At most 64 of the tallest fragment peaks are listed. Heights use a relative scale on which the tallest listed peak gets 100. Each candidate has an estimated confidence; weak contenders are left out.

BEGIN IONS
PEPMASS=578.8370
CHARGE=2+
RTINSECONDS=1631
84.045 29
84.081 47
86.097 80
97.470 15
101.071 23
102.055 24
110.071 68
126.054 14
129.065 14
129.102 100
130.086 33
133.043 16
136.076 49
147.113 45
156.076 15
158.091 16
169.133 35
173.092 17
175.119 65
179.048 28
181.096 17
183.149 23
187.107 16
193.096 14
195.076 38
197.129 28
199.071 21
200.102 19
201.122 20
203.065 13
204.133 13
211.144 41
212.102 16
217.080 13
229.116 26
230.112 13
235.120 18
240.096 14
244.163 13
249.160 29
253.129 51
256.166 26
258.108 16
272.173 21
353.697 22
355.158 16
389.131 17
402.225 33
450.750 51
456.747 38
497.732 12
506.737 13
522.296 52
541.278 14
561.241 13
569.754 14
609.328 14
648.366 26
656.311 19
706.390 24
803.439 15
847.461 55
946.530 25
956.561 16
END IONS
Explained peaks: [(147.11, "y(1) +K"), (648.37, "y(5)"), (847.46, "y(7) +AQ"), (946.53, "y(8) +V"), (522.30, "y(9) 2+ +P"), (211.14, "b(2) +LP"), (129.10, "y(1)-H2O"), (130.09, "y(1)-NH3"), (706.39, "b(7)-H2O"), (183.15, "a(2)"), (84.05, "Imm-Q-NH3"), (84.08, "Imm-K-NH3"), (86.10, "Imm-L/I"), (101.07, "Imm-Q")]
Peptide: LPVAQSQK(cam)TK
Match probability: 70%
Observed mass: 1155.659 Da

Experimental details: Organism: Mus musculus. Sample details: genotype: wild type. Proteolysis was carried out with trypsin. Instrument: Q Exactive Plus, HCD.